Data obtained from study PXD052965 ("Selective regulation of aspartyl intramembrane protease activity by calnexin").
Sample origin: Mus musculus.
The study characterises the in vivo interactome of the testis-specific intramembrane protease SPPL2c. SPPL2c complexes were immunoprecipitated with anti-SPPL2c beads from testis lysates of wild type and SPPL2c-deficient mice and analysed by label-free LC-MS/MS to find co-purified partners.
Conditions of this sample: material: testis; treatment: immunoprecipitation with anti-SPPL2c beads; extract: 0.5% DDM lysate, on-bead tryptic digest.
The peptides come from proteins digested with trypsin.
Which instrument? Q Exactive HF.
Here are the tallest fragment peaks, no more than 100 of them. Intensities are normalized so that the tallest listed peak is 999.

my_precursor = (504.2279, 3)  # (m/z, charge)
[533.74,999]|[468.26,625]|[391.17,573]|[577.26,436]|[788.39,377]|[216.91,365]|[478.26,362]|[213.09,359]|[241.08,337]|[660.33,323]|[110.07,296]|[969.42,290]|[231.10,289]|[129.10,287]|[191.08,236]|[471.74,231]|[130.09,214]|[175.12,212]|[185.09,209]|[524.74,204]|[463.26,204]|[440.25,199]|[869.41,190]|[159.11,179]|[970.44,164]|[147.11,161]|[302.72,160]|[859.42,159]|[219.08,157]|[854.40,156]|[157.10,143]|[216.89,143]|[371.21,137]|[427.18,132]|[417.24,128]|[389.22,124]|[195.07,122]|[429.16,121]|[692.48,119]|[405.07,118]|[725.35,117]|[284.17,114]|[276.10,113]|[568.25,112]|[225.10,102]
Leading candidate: EEVSPDEQEPSHK
Confidence: secure, 99%
Formula: C62H95N17O27
Calculated monoisotopic mass: 1509.6583 Da
Intensity explained: 56%
Backbone bonds with an ion: 9 of 12
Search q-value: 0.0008
Organism: Mus musculus
Peak identities: 147.11 y1, 284.17 y2, 371.21 y3, 468.26 y4, 725.35 y6, 854.40 y7, 969.42 y8, 533.74 y9++, 577.26 y10++, 129.10 y1-H2O, 130.09 y1-NH3, 524.74 y9-H2O++, 568.25 y10-H2O++, 241.08 b2-H2O, 427.18 b4-H2O, 231.10 a2, 157.10 SP-CO internal, 185.09 SP internal, 213.09 PD internal, 225.10 SH internal, 429.16 SPDE internal, 110.07 imm(H), 970.44 y8 isotope